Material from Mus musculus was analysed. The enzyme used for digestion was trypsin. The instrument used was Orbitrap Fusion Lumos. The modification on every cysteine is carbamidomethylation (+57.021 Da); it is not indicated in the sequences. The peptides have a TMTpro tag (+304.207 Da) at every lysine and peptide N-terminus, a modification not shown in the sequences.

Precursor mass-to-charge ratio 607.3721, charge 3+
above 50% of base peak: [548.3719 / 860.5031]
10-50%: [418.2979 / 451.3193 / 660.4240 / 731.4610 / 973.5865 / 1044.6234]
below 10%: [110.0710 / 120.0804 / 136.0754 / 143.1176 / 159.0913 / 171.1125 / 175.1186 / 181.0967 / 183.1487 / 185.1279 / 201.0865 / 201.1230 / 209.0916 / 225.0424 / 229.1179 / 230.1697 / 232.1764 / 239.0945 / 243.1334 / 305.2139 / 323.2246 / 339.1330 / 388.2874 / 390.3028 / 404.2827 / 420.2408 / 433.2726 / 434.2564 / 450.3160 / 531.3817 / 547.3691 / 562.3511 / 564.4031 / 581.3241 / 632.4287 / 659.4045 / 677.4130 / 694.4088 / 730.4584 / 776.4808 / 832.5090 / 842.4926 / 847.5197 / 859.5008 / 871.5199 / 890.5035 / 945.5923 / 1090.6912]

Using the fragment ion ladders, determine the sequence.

For precursor m/z 607.3721 and charge 3+: neutral mass 1819.094 Da.

The y ladder begins at 19.018 (water plus a proton) and is read from the C-terminus:
y1 451.3193: +432.3015 = K(+304.21)
y2 548.3719: +97.0526 = P
y3 677.4130: +129.0411 = E
y4 776.4808: +99.0678 = V
y5 847.5197: +71.0389 = A
Spacing between the final y ion and MH+: 972.58 = residues left unassigned

Series: b; read from: N-terminus; start: a proton (1.007):
b1 418.2979: +417.2906 = L/I with the terminal +304.21
b2 531.3817: +113.0838 = L/I
b3 660.4240: +129.0423 = E
b4 731.4610: +71.0370 = A
b5 860.5031: +129.0421 = E
b6 973.5865: +113.0834 = L/I
b7 1044.6234: +71.0369 = A

Match: ILEAELAVEPK, calculated mass 1819.095 Da. The masses do not tell L from I, so that choice is not read from the ladders.

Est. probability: 99%
Assignments: 451.3193 [y1], 548.3719 [y2], 677.4130 [y3], 776.4808 [y4], 847.5197 [y5], 418.2979 [b1], 531.3817 [b2], 660.4240 [b3], 731.4610 [b4], 860.5031 [b5], 973.5865 [b6], 1044.6234 [b7], 659.4045 [y3-H2O], 842.4926 [b5-H2O], 390.3028 [a1], 632.4287 [a3], 832.5090 [a5], 945.5923 [a6], 143.1176 [int. AV-CO], 171.1125 [int. AV], 185.1279 [int. LA], 201.0865 [int. EA], 201.1230 [int. VE-CO], 229.1179 [int. VE], 243.1334 [int. LE], 305.2139 [intact tag]